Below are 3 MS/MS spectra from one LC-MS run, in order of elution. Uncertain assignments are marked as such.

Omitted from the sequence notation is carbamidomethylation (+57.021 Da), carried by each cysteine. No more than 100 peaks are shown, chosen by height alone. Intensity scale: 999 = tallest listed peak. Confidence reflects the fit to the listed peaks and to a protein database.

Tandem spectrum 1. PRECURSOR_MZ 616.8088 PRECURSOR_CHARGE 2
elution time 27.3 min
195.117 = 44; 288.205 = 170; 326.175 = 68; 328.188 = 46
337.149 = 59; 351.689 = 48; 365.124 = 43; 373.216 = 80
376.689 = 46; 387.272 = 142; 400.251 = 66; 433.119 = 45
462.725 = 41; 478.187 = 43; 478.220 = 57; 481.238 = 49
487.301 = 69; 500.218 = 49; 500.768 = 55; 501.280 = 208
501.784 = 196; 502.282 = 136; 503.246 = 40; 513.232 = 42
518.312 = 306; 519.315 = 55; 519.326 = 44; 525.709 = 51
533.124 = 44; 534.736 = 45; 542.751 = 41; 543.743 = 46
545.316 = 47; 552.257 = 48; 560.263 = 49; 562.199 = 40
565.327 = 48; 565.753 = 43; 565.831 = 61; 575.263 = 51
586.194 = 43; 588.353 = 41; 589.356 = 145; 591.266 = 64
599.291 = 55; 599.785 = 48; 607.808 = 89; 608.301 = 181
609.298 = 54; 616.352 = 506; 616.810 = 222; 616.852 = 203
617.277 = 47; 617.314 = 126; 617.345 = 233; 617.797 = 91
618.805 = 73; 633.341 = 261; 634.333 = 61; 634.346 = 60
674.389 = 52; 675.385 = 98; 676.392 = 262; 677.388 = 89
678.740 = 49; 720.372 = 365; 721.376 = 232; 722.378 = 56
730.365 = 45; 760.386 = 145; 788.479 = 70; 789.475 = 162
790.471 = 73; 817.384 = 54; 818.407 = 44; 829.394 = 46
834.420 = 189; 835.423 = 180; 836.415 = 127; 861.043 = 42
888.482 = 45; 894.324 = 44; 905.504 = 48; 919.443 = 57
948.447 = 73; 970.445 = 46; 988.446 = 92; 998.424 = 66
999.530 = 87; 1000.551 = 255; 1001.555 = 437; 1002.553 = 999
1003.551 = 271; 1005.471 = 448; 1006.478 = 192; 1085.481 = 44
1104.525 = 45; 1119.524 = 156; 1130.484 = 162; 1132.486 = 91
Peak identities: 288.205: y2 +LR, 387.272: y3 +V, 518.312: y4 +M, 633.341: y5 +D, 720.372: y6 +S, 834.420: y7 +N, 948.447: y8 +N, 501.280: y4-17, 351.689: y6-18^2, 817.384: y7-17, 607.808: p-18^2, 608.301: p-17^2, 616.810: p^2, 502.282: y4-17 M+1, 519.315: y4 M+1, 617.314: p^2 M+1, 634.346: y5 M+1, 721.376: y6 M+1, 722.378: y6 M+2, 835.423: y7 M+1
Sequence: VNANNSDMVLR
Estimated confidence: very high
PTMs: none
Theoretical neutral mass: 1231.5979 Da
Residues whose order the peaks leave open: V1-A3, L10-R11

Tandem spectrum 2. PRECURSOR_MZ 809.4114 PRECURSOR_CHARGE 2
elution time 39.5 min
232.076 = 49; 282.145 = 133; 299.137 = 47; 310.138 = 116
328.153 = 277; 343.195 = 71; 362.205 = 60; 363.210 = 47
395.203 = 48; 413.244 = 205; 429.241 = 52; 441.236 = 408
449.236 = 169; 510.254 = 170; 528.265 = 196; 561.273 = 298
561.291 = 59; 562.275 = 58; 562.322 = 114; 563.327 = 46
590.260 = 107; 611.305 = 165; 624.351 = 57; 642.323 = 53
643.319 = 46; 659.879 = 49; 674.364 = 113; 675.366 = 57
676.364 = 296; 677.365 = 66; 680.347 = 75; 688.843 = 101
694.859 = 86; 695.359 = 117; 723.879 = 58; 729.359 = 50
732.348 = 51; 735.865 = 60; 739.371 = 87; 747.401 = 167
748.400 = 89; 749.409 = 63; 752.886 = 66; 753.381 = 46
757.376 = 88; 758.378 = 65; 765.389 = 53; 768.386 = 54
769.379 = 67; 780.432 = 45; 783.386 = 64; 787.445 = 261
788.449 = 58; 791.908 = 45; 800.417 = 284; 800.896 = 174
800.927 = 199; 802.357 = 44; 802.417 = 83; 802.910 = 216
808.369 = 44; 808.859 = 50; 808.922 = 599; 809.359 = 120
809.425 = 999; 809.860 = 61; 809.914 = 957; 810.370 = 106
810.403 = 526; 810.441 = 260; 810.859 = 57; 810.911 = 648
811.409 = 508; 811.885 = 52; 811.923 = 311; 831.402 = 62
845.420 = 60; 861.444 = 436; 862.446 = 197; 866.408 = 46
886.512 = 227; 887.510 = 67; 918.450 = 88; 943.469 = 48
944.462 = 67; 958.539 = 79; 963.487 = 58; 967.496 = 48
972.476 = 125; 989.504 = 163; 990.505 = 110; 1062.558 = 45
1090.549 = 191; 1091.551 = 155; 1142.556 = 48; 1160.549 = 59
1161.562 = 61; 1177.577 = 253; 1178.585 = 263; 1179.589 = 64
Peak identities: nothing assigned
Sequence: no peptide assigned
Some peaks fit a peptide that may have been co-isolated: IQTGTCAVLITGNNR, charge 2, m/z 809.42; its peaks: 343.195: b3, 561.273: y5, 787.445: y7, 831.402: b8, 886.512: y8

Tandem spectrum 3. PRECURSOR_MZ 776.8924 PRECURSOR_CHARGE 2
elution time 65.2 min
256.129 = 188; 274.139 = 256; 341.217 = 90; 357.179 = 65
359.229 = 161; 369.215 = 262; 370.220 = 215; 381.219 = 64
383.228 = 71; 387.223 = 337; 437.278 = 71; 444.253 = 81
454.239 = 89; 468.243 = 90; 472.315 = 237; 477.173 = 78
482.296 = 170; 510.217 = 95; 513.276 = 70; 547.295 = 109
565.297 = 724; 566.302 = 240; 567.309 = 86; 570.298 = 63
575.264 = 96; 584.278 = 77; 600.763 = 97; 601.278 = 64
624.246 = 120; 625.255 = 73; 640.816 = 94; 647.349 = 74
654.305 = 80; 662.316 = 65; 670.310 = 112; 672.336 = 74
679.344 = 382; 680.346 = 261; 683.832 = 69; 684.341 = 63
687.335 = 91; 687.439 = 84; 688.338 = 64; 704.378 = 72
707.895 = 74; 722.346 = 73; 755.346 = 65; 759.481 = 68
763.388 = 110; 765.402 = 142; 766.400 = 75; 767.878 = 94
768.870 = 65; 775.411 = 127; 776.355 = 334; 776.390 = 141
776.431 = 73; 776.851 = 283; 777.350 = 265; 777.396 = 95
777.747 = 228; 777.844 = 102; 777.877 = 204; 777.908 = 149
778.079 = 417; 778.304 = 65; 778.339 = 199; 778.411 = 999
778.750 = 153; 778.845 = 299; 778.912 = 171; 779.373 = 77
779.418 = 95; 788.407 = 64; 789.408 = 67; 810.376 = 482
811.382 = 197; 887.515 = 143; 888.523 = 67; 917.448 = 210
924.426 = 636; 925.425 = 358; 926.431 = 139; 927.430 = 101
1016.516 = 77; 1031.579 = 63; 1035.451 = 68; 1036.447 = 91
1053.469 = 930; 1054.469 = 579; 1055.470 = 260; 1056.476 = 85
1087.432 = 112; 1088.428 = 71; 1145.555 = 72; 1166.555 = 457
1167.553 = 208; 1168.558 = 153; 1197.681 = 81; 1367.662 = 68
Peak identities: 924.426: y8, 1053.469: y9 +E, 1166.555: y10 +I, 683.832: y12^2 +SI, 274.139: b3 +VSS, 387.223: b4 +I, 1035.451: y9-18, 1036.447: y9-17, 575.264: y10-17^2, 256.129: b3-18, 369.215: b4-18, 482.296: b5-18, 359.229: a4, 767.878: p-18^2, 925.425: y8 M+1, 926.431: y8 M+2, 927.430: y8 M+3, 1054.469: y9 M+1, 1055.470: y9 M+2, 1056.476: y9 M+3, 1167.553: y10 M+1, 1168.558: y10 M+2
Sequence: VSSIIETDEETTTK
Estimated confidence: moderate

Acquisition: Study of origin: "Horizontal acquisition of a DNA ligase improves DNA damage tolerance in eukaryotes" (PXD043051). Species of origin: Adineta vaga. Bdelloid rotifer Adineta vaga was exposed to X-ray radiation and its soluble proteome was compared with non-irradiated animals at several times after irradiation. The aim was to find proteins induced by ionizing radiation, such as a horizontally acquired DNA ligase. Conditions of this sample: material: whole animal soluble protein extract. Enzymatic digestion was performed using trypsin. Acquisition instrument: timsTOF Pro.